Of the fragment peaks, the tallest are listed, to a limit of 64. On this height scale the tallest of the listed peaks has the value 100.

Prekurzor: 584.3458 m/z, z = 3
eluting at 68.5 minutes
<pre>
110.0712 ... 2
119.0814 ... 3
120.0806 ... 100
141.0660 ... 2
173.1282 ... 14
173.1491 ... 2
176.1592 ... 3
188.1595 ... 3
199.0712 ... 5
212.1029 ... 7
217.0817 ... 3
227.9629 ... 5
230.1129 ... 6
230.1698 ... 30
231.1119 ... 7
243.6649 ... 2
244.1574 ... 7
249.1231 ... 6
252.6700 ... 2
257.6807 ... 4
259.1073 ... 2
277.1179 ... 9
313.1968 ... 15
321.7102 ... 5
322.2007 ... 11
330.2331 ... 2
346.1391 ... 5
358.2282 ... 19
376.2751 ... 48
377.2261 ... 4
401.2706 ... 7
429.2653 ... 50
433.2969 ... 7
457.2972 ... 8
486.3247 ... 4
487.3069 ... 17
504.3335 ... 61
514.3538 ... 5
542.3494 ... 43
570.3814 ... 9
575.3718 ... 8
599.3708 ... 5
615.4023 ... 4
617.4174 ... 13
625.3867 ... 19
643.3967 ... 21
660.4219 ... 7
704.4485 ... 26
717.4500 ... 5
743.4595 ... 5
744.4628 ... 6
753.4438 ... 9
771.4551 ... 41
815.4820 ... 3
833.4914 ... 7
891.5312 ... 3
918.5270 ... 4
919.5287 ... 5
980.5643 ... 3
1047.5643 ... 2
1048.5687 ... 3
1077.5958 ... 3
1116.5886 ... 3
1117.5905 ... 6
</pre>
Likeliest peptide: (+229.16)-QALTQFESLQK(+229.16)
Match confidence: high
Modifications: a TMT 6/10/11-plex tag on the N-terminus and a TMT 6/10/11-plex tag on K11 | Chemical formula: C73[13C]8H133N17[15N]2O23 | Explained intensity: 79% | Cleavages seen: 10 of 10 | From protein: Cleavage and polyadenylation specificity factor subunit 6 (Cpsf6, Q9VSH4) | Protein positions: 174-184 | Protein's organism: Drosophila melanogaster | Stretches of unproven order: none
Peak assignments: 376.28 y1; 504.33 y2; 252.67 y2^2; 617.42 y3; 704.45 y4; 833.49 y5; 980.56 y6; 358.23 b1; 429.27 b2; 542.35 b3; 643.40 b4; 771.46 b5; 918.53 b6; 1047.56 b7; 486.32 y2-H2O; 487.31 y2-NH3; 244.16 y2-NH3^2; 815.48 y5-H2O; 625.39 b4-H2O; 753.44 b5-H2O; 1116.59 b8-H2O; 330.23 a1; 401.27 a2; 514.35 a3; 615.40 a4; 743.46 a5; 199.07 internal ES-H2O; 212.10 internal TQ-H2O; 217.08 internal ES; 230.11 internal TQ; 249.12 internal FE-CO; 259.11 internal FE-H2O; 277.12 internal FE; 120.08 immonium F; 230.17 tag ion

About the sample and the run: Organism: Drosophila melanogaster. The proteins had been digested by trypsin. Recorded with HCD fragmentation (instrument: Orbitrap Fusion).